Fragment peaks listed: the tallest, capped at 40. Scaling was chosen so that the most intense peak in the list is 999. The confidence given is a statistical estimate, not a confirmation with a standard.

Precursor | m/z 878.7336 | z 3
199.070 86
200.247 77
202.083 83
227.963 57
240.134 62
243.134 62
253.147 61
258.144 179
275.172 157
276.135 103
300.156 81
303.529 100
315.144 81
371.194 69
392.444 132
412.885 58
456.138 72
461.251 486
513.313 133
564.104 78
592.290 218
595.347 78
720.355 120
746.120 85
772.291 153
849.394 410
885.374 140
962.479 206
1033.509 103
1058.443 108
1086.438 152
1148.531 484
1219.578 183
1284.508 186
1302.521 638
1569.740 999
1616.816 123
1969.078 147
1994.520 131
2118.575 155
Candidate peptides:
1. FQDDHELSNSELADAIEQMWQK (confidence 0.99)
Mass error: +3.3 ppm
Bond coverage: 14 of 21
Residues the ladder does not order: F1-Q2, D3-E6, S8-N9, S10-E11, Q21-K22
Matched peaks:
1302.521 b11
461.251 y3
1148.531 y9
849.394 y6
592.290 y4
962.479 y7
1284.508 b11-H2O
1219.578 y10
258.144 y2-NH3
275.172 y2
772.291 b6
1086.438 b9
885.374 b7
720.355 y5
1033.509 y8
276.135 b2
202.083 int(SN)
315.144 int(WQ)
300.156 int(LAD)
371.194 int(IEQ)
243.134 int(EL)

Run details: Sample from Schistosoma mansoni. Sample details: material: esophageal fragment; time: adult, 45 days after mouse infection. Digestion of the proteins employed trypsin.